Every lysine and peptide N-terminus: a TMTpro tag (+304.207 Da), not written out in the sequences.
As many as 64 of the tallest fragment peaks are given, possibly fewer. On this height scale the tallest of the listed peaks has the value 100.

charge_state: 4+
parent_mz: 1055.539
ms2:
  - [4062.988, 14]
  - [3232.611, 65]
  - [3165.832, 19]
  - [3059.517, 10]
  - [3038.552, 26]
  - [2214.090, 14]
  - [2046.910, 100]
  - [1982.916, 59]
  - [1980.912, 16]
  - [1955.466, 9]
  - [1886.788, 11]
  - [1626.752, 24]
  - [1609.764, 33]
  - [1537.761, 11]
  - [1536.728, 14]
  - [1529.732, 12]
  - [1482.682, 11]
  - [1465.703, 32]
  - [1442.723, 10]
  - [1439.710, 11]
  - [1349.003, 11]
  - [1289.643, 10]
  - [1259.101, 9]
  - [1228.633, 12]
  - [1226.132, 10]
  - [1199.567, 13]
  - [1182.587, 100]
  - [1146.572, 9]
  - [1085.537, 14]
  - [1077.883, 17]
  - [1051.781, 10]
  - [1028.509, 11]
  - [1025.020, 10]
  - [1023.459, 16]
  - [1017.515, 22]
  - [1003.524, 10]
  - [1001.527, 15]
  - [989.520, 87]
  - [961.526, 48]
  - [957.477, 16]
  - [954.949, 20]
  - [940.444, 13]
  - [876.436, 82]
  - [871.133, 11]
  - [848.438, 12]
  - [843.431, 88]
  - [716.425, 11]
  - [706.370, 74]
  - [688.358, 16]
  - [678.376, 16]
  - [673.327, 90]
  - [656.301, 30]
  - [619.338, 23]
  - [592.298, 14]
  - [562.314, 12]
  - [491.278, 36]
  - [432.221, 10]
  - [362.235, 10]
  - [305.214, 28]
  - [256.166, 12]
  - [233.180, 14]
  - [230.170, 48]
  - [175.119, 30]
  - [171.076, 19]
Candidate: GEAGSP[Oxidation]GIP[Oxidation]GP[Oxidation]KGEDGKDGSPGEPGANGLP[Oxidation]GAAGER
ID confidence: 70%
Observed mass: 4218.127 Da
Fragment annotation: 175.12 is y1+ | 432.22 is y4+ | 673.33 is y7+ | 843.43 is y9+ | 957.48 is y10+ | 1028.51 is y11+ | 1085.54 is y12+ | 1182.59 is y13+ | 1465.70 is y16+ | 1609.76 is y18+ | 2214.09 is y21+ | 362.24 is b1+ | 491.28 is b2+ | 562.31 is b3+ | 619.34 is b4+ | 706.37 is b5+ | 876.44 is b7+ | 989.52 is b8+ | 1003.52 is b15++ | 1349.00 is b35+++ | 656.30 is y7-NH3+ | 940.44 is y10-NH3+ | 688.36 is b5-H2O+ | 678.38 is a5+ | 848.44 is a7+ | 961.53 is a8+ | 171.08 is int(P[Oxidation]G) | 716.43 is int(P[Oxidation]GP[Oxidation]K) | 305.21 is tag ion

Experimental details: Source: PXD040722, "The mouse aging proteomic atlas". Species of origin: Mus musculus. Proteolysis was carried out with trypsin. The instrument used was Orbitrap Fusion Lumos.